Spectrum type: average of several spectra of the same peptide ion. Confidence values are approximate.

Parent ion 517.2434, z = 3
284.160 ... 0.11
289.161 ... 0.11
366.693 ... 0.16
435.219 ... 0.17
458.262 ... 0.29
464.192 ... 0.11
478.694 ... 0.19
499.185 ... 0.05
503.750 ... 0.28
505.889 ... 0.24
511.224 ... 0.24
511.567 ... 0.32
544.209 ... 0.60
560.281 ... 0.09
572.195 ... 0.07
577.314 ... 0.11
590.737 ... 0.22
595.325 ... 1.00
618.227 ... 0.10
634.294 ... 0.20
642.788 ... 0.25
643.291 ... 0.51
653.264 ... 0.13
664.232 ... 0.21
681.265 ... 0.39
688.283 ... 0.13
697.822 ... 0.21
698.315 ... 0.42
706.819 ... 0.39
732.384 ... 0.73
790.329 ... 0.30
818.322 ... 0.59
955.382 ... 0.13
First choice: HQYDHHHHSPVR
Assignment confidence: 99%
PTMs: none
Elemental formula: C67H92N26O18
Calculated monoisotopic mass: 1548.7083 Da
Bond coverage: 8 of 11
Order not fixed by the main ion series: Y3-D4, S9-V11
Fragment matches: 458.262 -> y4 | 595.325 -> y5 +H | 732.384 -> y6 +H | 366.693 -> y6^2 | 435.219 -> y7^2 +H | 503.750 -> y8^2 +H | 642.788 -> y10^2 +YD | 706.819 -> y11^2 +Q | 544.209 -> b4 | 681.265 -> b5 +H | 818.322 -> b6 +H | 955.382 -> b7 +H | 688.283 -> b11^2 | 577.314 -> y5-18 | 289.161 -> y5-18^2 | 634.294 -> y10-17^2 | 697.822 -> y11-18^2 | 698.315 -> y11-17^2 | 664.232 -> b5-17 | 653.264 -> a5 | 790.329 -> a6 | 511.224 -> p-18^3 | 511.567 -> p-17^3 | 284.160 -> SPV internal

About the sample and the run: The sample was sourced from Zea mays. The experiment used CID for fragmentation.